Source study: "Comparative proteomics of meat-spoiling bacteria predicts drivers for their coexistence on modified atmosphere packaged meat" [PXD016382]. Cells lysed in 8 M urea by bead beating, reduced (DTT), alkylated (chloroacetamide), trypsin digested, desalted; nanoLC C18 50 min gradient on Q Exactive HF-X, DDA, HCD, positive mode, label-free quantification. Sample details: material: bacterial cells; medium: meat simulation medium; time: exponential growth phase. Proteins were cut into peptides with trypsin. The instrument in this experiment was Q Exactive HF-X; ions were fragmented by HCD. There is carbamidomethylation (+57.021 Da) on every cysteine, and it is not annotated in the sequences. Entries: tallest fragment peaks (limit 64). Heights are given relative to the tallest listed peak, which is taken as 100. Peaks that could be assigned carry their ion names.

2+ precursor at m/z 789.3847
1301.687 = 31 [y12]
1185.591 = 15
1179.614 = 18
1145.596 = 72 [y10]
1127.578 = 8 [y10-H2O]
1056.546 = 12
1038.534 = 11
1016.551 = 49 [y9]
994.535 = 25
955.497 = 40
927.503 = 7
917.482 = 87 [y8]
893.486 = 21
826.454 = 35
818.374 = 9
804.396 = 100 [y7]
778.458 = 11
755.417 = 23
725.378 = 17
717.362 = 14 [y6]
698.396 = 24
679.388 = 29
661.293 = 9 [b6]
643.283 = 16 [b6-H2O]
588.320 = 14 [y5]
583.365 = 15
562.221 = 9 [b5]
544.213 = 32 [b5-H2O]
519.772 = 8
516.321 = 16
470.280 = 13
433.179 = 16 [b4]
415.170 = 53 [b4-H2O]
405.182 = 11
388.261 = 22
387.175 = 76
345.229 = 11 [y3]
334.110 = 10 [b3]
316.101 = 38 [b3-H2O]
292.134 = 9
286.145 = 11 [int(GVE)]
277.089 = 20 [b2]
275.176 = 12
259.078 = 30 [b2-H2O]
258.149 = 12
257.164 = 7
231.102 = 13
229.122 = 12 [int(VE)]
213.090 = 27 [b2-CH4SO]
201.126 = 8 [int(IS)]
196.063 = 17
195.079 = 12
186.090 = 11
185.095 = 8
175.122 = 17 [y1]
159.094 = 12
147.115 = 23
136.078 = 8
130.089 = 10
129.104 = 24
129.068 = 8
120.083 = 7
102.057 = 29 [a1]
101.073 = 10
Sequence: EM[+15.9949]GVEVISENEGLR, probability 90%
Modified residues: oxidation on M2
Molecular formula: C64H108N18O26S
Calculated monoisotopic mass: 1576.7403 Da
Precursor mass error: +9.2 ppm
Share of listed intensity explained: 52%
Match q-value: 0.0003
Protein: UDP-N-acetylglucosamine 1-carboxyvinyltransferase (murA, A0A1D2JY01)
Location: 269-282
Species: Brochothrix thermosphacta
Observed mass: 1576.755 Da
Order not shown by the fragments: E1-M2, N10-E11, G12-L13
Probably co-isolated: RIAEIDGAETEGQTDVYQLQK [z=3] - 147.12 is y1, 275.18 is y2, 388.26 is y3, 470.28 is b4, 516.32 is y4, 583.37 is b5, 679.39 is y5, 698.40 is b6, 755.42 is b7, 778.46 is y6, 826.45 is b8, 893.49 is y7, 955.50 is b9, 994.54 is y8, 1056.55 is b10, 1179.61 is y10, 1185.59 is b11